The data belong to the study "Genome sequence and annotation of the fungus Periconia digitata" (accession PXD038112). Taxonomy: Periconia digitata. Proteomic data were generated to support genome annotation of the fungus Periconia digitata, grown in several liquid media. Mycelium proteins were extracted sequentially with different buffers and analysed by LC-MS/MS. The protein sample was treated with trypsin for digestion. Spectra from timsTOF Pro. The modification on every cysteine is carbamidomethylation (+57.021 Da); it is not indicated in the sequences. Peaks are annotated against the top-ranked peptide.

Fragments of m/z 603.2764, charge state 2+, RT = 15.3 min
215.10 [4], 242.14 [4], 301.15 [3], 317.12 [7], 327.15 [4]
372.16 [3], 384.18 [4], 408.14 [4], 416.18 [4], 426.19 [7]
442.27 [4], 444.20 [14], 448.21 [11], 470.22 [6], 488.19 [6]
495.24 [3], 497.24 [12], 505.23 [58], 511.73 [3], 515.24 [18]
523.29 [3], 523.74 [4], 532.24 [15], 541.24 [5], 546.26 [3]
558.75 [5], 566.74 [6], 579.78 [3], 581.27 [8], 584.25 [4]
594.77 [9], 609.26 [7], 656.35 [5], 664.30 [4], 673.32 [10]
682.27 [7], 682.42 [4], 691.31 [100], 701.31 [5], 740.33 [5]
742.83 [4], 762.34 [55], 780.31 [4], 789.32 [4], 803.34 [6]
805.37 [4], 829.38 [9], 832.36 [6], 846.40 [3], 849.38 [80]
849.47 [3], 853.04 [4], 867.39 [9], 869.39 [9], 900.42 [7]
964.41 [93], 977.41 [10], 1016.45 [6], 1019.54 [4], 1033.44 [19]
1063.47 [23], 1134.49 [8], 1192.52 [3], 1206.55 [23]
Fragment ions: y_6 = 691.31, y_9 = 964.41, y_8 = 849.38, y_5 = 505.23, y_7 = 762.34, y_10 = 1063.47, b_6 = 515.24, y_10++ = 532.24, b_5 = 444.20, b_6-H2O = 497.24, y_4 = 448.21, a_7 = 673.32, prec-NH3++ = 594.77, y_11 = 1134.49, b_5-H2O = 426.19, y_8-NH3 = 832.36, b_8-H2O = 740.33, b_7 = 701.31, y_11-H2O++ = 558.75, int(VD) = 215.10, b_3 = 242.14, int(AWGG) = 372.16
Putative peptide: AAVDSAWGGESR, probability 0.99
Formula: C50H76N16O19
Monoisotopic mass: 1204.5473 Da
Precursor mass error: -7.5 ppm
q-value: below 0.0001
Source protein: Tail specific protease domain-containing protein (PDIGIT_LOCUS8955, A0A9W4UJK1)
Position in protein: 692-703
Neutral mass: 1204.538 Da